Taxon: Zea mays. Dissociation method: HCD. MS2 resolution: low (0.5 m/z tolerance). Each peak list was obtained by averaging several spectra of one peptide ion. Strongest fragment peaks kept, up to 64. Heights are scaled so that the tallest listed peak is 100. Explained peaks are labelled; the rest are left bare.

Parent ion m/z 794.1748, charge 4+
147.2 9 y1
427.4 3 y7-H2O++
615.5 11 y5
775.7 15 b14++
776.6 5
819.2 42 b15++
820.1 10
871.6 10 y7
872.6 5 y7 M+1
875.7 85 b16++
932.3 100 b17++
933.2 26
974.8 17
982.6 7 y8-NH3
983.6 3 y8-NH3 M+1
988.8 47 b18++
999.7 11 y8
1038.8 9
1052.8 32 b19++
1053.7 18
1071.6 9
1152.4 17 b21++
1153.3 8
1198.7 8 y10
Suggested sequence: RANQGASQPRPEQESILLQAQQQVQLQK (strong)
Modifications: none; Calculated mass: 3172.6701 Da; Backbone bonds with an ion: 10 of 27